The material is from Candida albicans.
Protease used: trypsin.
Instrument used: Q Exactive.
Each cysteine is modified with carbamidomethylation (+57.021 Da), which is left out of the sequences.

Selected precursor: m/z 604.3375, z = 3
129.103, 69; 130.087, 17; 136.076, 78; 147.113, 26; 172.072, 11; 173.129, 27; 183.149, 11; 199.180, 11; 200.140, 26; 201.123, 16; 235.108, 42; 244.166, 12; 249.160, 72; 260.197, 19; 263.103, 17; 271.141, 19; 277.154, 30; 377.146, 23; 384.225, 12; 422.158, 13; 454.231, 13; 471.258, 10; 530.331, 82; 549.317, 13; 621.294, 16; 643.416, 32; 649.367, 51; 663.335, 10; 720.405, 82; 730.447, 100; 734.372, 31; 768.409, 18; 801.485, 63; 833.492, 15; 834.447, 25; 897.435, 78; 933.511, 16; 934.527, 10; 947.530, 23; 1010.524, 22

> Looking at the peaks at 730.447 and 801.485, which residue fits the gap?
Between the peaks lies a gap of 71.038, matching alanine (A), for which the residue mass is 71.037.

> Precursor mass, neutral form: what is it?
That works out to 1809.991 Da: (m/z − 1.00728) × 3.

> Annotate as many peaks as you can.
y7 730.447, y5 530.331, b7 897.435, imm(Y) 136.076, a2 249.160, y1-H2O 129.103, y8 801.485, y6 643.416, b2 277.154, internal-SI-CO 173.129, internal-AK 200.140, y1 147.113, b8 1010.524, internal-GNV 271.141, y2 260.197, y1-NH3 130.087, internal-SI 201.123, internal-YEE 422.158, internal-IGNV 384.225, internal-GN 172.072

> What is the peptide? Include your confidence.
YIAKYEELASIGNVIK
Assignment confidence: firm
Apparently also in the isolation window: DFNLAGAQFVK/2 at m/z 605.32, with b2 263.103, b3 377.146, y6 649.367, y7 720.405, y8 833.492, y9 947.530